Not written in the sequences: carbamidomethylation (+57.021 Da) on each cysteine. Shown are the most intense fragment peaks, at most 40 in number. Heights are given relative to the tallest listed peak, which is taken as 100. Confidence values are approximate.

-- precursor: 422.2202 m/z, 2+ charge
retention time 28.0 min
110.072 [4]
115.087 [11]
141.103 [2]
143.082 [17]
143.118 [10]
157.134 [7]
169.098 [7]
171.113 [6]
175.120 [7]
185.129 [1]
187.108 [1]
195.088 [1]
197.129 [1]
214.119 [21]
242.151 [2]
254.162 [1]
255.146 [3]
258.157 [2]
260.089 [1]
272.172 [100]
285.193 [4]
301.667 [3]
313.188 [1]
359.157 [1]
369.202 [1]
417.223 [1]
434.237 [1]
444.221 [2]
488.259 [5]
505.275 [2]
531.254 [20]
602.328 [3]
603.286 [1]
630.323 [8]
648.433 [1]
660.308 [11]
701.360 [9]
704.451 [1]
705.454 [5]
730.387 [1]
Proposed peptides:
1. AAAVSGDPR, 0.99
Modifications: none
Molecular formula: C34H58N12O13
Cleavages seen: 6 of 8
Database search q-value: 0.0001
Observed mass: 842.426 Da
Peaks accounted for:
110.072 [4] ?
115.087 [11] a2
141.103 [2] ?
143.082 [17] b2
143.118 [10] AV-28 internal
157.134 [7] ?
169.098 [7] VS-18 internal
171.113 [6] AV internal
175.120 [7] y1
185.129 [1] ?
187.108 [1] VS internal
195.088 [1] ?
197.129 [1] ?
214.119 [21] b3
242.151 [2] AAV internal
254.162 [1] y2-18
255.146 [3] y2-17
258.157 [2] ?
260.089 [1] SGD internal
272.172 [100] y2
285.193 [4] a4
301.667 [3] ?
313.188 [1] b4
359.157 [1] VSGD internal
369.202 [1] ?
417.223 [1] ?
434.237 [1] ?
444.221 [2] y4
488.259 [5] ?
505.275 [2] ?
531.254 [20] y5
602.328 [3] ?
603.286 [1] ?
630.323 [8] y6
648.433 [1] ?
660.308 [11] ?
701.360 [9] y7
704.451 [1] ?
705.454 [5] ?
730.387 [1] ?

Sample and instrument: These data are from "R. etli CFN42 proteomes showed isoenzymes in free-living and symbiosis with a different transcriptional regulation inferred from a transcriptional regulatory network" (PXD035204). Sample from Rhizobium etli CFN 42. Cells lysed in urea/CHAPS, reduced, alkylated with IAA, ethanol-precipitated, lysines chemically acetylated, trypsin-digested, SDC removed; nano-LC-MS/MS on Orbitrap, MaxQuant label-free identification. Proteins were cut into peptides with trypsin. The fragmentation method was HCD, and the measurements were made on LTQ.